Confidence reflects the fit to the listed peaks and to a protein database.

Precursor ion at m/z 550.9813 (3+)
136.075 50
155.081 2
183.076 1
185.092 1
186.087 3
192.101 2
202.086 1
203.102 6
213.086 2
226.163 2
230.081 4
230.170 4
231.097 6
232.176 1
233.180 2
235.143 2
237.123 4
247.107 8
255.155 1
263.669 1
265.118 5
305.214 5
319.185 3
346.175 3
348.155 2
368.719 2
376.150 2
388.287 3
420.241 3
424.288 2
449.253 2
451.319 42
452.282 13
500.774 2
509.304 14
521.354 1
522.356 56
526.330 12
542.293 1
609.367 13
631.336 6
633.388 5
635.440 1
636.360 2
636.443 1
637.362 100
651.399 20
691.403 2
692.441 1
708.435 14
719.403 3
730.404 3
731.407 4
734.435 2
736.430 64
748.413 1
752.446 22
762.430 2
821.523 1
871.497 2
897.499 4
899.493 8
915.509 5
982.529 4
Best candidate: (tmtpro)-FGQVYTEAK(tmtpro)
P(correct): 99%
Chemical formula: C64[13C]14H121N13[15N]4O21
Calculated monoisotopic mass: 1649.9274 Da
Precursor error: -3.2 ppm
Matched intensity: 85%
Backbone bonds with an ion: 8 of 8
Neutral mass: 1649.922 Da
Peak identities:
136.075 50 immonium Y
155.081 2 n/a
183.076 1 n/a
185.092 1 n/a
186.087 3 int. GQ
192.101 2 n/a
202.086 1 n/a
203.102 6 int. TE-CO
213.086 2 int. TE-H2O
226.163 2 y1++
230.081 4 n/a
230.170 4 n/a
231.097 6 int. TE
232.176 1 n/a
233.180 2 n/a
235.143 2 n/a
237.123 4 int. YT-CO
247.107 8 int. YT-H2O
255.155 1 n/a
263.669 1 n/a
265.118 5 int. YT
305.214 5 intact tag
319.185 3 n/a
346.175 3 n/a
348.155 2 n/a
368.719 2 n/a
376.150 2 n/a
388.287 3 n/a
420.241 3 n/a
424.288 2 a1+
449.253 2 y5-H2O++
451.319 42 y1+
452.282 13 b1+
500.774 2 n/a
509.304 14 b2+
521.354 1 n/a
522.356 56 y2+
526.330 12 n/a
542.293 1 n/a
609.367 13 a3+
631.336 6 n/a
633.388 5 y3-H2O+
635.440 1 n/a
636.360 2 n/a
636.443 1 n/a
637.362 100 b3+
651.399 20 y3+
691.403 2 n/a
692.441 1 n/a
708.435 14 a4+
719.403 3 b4-NH3+
730.404 3 n/a
731.407 4 n/a
734.435 2 y4-H2O+
736.430 64 b4+
748.413 1 n/a
752.446 22 y4+
762.430 2 n/a
821.523 1 n/a
871.497 2 a5+
897.499 4 y5-H2O+
899.493 8 b5+
915.509 5 y5+
982.529 4 b6-H2O+

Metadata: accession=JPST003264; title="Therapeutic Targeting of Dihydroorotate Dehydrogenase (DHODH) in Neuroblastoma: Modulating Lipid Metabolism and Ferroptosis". Species: Homo sapiens. Conditions of this sample: strain: SK-N-BE(2)C; material: cells; medium: DMEM with 10% fetal bovine serum; mixed conditions: Regorafenib vs DMSO vehicle, DHODH shRNA knockdown vs LacZ control; fraction: fraction 7. Protease: trypsin. The mass spectrometer used was Orbitrap Fusion Lumos, with HCD as the fragmentation method.